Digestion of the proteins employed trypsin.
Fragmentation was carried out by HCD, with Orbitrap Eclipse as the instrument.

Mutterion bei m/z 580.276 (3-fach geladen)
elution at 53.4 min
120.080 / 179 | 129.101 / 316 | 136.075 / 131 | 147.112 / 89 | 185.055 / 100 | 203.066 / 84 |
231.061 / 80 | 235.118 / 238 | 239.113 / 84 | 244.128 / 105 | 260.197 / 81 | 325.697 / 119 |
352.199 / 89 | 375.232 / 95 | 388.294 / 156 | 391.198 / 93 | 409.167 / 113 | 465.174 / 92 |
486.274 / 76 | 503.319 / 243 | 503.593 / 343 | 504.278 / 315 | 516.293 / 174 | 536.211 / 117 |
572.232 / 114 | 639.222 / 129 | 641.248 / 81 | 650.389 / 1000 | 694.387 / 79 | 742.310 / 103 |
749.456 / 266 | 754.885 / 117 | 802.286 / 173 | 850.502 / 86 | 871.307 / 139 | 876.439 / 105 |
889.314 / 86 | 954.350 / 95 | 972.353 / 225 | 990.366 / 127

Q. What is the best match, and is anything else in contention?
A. DDPHACYSTVFDKLK
Est. probability: 0.99
Lower-ranked matches: none

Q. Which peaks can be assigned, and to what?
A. {"650.389": "y5", "503.593": "y13^3", "129.101": "y1-18", "749.456": "y6", "503.319": "y4", "235.118": "PH internal", "972.353": "b9-18", "120.080": "imm F", "802.286": "b7", "388.294": "y3", "871.307": "b8-18", "136.075": "imm Y", "639.222": "b6", "990.366": "b9", "325.697": "y5^2", "754.885": "y13^2", "536.211": "b5", "572.232": "PHACY internal", "409.167": "PHAC internal", "244.128": "DK internal", "375.232": "y6^2", "391.198": "FDK internal", "465.174": "b4", "147.112": "y1", "850.502": "y7", "889.314": "b8", "203.066": "a2", "260.197": "y2", "231.061": "b2"}